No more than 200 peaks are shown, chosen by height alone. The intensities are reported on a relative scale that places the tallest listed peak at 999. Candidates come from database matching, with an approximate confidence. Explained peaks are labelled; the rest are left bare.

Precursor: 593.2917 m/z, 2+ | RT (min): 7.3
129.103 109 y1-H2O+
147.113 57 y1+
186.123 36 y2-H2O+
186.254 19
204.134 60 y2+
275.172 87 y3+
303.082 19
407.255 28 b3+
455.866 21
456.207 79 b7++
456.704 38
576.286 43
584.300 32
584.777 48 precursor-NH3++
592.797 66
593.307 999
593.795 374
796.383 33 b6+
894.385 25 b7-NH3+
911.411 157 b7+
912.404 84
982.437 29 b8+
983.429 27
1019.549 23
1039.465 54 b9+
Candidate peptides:
#1 RIHMEEDAGK: 0.99
Modified residues: none | Elemental formula: C48H80N16O17S | Calculated mass: 1184.5608 Da | Precursor error: +6.8 ppm | Matched intensity: 31% | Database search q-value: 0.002 | Protein match: Aspartyl/glutamyl-tRNA(Asn/Gln) amidotransferase subunit B (gatB, A0A1M6ITQ7) | Location: 121-130 | Precursor neutral mass: 1184.569 Da | Specificity: one end was not made by the enzyme

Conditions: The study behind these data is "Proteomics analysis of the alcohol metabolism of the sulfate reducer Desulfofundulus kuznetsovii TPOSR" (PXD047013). The sample derives from Desulfofundulus sp. TPOSR. Sample details: strain: TPOSR (DSM 110707); genome: GCF_011393055.1; material: cells; time: mid-exponential phase. The peptides come from proteins digested with trypsin. Instrument = Orbitrap Exploris 480; fragmentation = HCD.